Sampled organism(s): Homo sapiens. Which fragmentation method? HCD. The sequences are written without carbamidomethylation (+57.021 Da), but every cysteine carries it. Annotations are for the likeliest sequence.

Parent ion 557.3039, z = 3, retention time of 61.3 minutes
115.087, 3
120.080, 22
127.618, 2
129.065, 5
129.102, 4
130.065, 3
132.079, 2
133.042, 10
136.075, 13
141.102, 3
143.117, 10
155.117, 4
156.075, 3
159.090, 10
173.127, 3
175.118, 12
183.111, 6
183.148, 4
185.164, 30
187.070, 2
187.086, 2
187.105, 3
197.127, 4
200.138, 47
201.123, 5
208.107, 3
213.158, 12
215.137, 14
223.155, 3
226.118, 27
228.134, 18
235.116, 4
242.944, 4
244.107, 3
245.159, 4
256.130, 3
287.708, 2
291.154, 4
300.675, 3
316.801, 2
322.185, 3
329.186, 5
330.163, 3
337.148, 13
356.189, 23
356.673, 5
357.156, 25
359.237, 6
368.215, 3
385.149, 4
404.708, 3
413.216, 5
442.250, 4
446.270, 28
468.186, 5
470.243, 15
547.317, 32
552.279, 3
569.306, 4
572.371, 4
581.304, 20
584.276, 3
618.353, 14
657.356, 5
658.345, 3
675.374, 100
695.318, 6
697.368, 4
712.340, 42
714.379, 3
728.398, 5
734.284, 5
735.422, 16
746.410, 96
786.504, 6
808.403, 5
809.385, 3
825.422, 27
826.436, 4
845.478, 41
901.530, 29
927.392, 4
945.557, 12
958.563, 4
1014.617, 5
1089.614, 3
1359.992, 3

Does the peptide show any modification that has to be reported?
Negative.

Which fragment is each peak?
129.065: internal AG
173.127: internal SI-CO
175.118: y1
183.111: internal SI-H2O
185.164: internal LV-CO
200.138: a2
201.123: internal SI
213.158: internal LV
226.118: internal QP
228.134: b2
300.675: y6-H2O++
329.186: y7-H2O++
356.189: b3
357.156: internal PQM
359.237: y3
446.270: y4
470.243: internal PQML
547.317: y5
569.306: internal PQMLV
581.304: b5
618.353: y6
658.345: y7-NH3
675.374: y7
695.318: b6-NH3
712.340: b6
728.398: y8-H2O
746.410: y8
808.403: b7-NH3
825.422: b7
845.478: y9
958.563: y10

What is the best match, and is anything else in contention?
NIQPQMLVAGATSIAR (99%)

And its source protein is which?
Vinculin (VCL, P18206), residues 743 to 758.

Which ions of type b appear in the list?
b2, b3, b5, b6 and b7.